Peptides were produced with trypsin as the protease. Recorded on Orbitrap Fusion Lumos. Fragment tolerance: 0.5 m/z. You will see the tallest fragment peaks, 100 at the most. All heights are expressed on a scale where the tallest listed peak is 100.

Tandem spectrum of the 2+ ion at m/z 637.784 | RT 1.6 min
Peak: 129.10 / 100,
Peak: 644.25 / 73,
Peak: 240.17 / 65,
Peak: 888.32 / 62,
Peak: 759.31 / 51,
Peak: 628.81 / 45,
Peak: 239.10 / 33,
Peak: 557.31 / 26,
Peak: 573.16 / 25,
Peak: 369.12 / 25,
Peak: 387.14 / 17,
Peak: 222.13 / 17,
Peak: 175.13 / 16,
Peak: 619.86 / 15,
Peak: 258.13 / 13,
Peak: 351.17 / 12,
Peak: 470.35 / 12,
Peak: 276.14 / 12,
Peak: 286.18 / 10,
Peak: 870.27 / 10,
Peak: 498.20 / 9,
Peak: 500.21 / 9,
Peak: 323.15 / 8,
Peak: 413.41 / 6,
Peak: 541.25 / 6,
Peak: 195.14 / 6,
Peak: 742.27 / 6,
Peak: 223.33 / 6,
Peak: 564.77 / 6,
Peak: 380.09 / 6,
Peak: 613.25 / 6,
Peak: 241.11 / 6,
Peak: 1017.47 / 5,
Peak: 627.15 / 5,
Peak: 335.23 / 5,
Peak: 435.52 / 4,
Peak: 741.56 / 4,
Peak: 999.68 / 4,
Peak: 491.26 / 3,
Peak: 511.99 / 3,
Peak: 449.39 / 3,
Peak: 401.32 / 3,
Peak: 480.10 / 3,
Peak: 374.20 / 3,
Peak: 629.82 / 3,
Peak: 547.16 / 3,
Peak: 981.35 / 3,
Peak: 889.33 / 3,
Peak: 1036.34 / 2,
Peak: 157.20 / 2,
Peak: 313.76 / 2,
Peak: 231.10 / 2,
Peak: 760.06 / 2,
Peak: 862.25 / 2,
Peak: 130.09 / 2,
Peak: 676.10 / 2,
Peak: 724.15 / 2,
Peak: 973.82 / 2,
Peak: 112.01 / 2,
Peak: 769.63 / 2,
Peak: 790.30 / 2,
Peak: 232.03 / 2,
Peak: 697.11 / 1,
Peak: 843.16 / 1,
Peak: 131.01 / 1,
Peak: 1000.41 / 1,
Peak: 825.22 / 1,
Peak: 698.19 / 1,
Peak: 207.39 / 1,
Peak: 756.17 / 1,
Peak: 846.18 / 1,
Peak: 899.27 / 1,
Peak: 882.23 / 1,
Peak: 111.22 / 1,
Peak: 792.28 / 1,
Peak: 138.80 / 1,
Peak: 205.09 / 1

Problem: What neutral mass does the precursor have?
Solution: 1273.553 Da [(m/z − 1.00728) × 2].

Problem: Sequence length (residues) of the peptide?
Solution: 11 residues in total.

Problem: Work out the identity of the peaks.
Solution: 175.13: y(1); 240.17: b(2)-H2O; 258.13: b(2); 276.14: y(2); 323.15: y(6) 2+; 369.12: b(3)-H2O; 387.14: b(3); 470.35: y(4); 498.20: b(4)-H2O; 500.21: b(9) 2+ or y(9)-H2O 2+; 557.31: y(5); 573.16: y(10) 2+; 613.25: b(5)-H2O; 628.81: parent-H2O 2+; 644.25: y(6); 742.27: y(7)-NH3; 759.31: y(7); 862.25: b(8); 870.27: y(8)-H2O; 888.32: y(8); 889.33: y(8) isotope; 981.35: b(9)-H2O; 1017.47: y(9)

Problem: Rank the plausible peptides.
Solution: EKEEDSSGHTR (confidence 99%)

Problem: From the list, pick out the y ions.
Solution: y1, y2, y4, y5, y6, y7, y8, y9 and y10.

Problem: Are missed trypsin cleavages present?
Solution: 1, namely after K2.

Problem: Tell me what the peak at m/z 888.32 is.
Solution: Assignment for m/z 888.32: y(8), i.e. the last 8 residues (EDSSGHTR), charge 1+.

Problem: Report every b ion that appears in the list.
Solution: b2, b3 and b8.